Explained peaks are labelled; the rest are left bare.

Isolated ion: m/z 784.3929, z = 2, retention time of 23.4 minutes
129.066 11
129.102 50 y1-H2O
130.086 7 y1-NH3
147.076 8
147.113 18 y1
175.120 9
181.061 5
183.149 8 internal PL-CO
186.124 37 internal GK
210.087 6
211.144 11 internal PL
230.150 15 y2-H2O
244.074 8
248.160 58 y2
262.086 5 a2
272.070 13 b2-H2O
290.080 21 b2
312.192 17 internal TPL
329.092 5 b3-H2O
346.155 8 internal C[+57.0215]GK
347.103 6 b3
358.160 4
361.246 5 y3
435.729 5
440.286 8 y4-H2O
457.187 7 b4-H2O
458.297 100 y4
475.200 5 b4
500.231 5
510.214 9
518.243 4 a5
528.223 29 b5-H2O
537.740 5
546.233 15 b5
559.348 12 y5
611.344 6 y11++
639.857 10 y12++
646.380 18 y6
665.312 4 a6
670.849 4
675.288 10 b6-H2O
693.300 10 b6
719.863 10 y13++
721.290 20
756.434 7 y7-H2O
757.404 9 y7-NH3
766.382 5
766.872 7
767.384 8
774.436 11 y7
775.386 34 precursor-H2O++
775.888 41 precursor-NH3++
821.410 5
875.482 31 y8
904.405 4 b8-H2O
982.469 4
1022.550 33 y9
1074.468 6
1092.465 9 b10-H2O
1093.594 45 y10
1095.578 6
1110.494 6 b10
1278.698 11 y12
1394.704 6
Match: EC[+57.0215]GKAFTQSTPLTK (confidence 0.99)
PTMs: carbamidomethylation on C2 | Calculated mass: 1566.7712 Da | Precursor error: +0.0 ppm | Intensity explained: 84% | Bonds covered: 13 of 13 | Stretches of unproven order: none

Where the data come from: Dissociation method: HCD. These are synthetic peptides, not a digest.